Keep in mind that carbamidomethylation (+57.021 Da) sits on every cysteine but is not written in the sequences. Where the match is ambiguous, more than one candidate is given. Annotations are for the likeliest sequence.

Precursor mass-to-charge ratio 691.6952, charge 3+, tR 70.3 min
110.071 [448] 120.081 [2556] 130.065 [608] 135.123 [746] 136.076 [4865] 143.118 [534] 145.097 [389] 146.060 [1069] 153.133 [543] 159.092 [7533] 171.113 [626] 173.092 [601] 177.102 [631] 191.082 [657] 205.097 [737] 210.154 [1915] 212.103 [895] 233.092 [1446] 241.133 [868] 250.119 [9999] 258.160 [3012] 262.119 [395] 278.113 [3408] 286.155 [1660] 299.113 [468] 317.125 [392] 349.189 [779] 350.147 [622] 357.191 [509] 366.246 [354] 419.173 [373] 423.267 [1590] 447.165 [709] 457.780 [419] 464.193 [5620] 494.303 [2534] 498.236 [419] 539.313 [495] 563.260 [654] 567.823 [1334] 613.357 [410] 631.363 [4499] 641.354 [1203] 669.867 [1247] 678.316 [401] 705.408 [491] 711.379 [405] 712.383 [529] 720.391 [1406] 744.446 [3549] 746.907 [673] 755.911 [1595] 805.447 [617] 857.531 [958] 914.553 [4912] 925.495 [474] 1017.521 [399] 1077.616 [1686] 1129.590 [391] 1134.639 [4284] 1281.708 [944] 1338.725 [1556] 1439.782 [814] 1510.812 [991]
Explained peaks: 153.133 y1, 210.154 y2, 366.246 y4, 423.267 y5, 494.303 y6, 631.363 y7, 744.446 y8, 857.531 y9, 914.553 y10, 457.780 y10 2+, 1077.616 y11, 539.313 y11 2+, 1134.639 y12, 567.823 y12 2+, 1281.708 y13, 641.354 y13 2+, 1338.725 y14, 669.867 y14 2+, 1439.782 y15, 720.391 y15 2+, 1510.812 y16, 755.911 y16 2+, 805.447 y17 2+, 278.113 b2, 464.193 b3, 563.260 b4, 135.123 y1-H2O, 746.907 y16-H2O 2+, 447.165 b3-NH3, 250.119 a2, 143.118 int. VA-CO, 145.097 int. AT-CO, 171.113 int. VA, 173.092 int. AT, 177.102 int. GF-CO, 205.097 int. GF, 258.160 int. WV-CO, 262.119 int. GFG, 286.155 int. WV, 357.191 int. WVA, 110.071 immonium H, 120.081 immonium F, 136.076 immonium Y, 159.092 immonium W
Possible sequences: {"NYWVATGFGYGIIHAGGVGK[Label:13C(6)]": "99%"}
Modifications: a heavy SILAC label on K20; Calculated monoisotopic mass: 2072.0575 Da; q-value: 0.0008; Taxon: Mus musculus; Neutral mass: 2072.064 Da; Stretches of unproven order: N1-Y2, G17-V18

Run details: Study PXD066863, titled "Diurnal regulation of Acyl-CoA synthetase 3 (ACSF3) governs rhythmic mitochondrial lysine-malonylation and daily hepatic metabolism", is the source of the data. The sample analysed here came from Mus musculus. Recorded for this sample: material: liver; genotype: Acsf3 knockdown (sh-Acsf3); time: 21 hour; extract: anti-malonyl-lysine antibody enrichment; spike-in: heavy SILAC liver reference mix. Cleavage enzyme: trypsin. Fragmentation by HCD; spectra measured on Orbitrap Exploris 480.